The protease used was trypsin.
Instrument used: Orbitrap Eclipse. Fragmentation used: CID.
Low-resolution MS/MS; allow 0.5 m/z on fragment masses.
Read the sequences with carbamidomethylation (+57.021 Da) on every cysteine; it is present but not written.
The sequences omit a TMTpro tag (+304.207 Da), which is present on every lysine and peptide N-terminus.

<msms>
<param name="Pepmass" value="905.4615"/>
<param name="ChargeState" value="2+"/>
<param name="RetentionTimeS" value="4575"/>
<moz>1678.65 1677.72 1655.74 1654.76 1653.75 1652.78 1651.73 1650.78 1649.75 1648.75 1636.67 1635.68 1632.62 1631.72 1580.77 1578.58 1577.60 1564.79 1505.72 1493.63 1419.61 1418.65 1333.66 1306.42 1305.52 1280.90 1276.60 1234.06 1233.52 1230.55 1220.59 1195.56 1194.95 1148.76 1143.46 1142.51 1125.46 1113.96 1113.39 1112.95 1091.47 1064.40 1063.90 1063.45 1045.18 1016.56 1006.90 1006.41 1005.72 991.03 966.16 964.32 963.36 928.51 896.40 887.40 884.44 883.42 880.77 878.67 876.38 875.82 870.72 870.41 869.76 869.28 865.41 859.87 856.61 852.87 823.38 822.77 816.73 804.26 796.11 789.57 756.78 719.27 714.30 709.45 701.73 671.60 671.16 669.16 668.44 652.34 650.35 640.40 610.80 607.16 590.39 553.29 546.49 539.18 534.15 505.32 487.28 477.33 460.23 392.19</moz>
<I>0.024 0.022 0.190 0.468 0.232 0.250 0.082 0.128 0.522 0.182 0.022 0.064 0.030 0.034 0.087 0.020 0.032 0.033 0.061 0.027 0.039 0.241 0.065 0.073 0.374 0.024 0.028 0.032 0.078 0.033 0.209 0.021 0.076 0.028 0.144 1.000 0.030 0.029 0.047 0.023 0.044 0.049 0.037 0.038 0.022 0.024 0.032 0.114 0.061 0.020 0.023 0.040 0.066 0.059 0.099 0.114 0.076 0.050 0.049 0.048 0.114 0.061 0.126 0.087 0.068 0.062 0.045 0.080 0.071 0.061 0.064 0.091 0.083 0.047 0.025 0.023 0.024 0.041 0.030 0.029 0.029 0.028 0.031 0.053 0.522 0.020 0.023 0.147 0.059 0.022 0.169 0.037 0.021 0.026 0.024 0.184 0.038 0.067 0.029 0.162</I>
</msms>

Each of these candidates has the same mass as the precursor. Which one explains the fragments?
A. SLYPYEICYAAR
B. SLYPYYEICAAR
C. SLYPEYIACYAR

B

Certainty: very high, 99%
Ion assignments:
ion	m/z
y5	590.39
y6	719.27
y9	1142.51
y10	1305.52
y11	1418.65
b1	392.19
b2	505.32
b3	668.44
b5	928.51
b6	1091.47
b7	1220.59
b8	1333.66
b9	1493.63
b10	1564.79
b11	1635.68
y4-NH3	460.23
y7-NH3	865.41
y9-NH3	1125.46
b2-H2O	487.28
b3-H2O	650.35
a3	640.40
parent-H2O++	896.40
y9 M+1	1143.46
y10 M+1	1306.42
y11 M+1	1419.61
b11 M+1	1636.67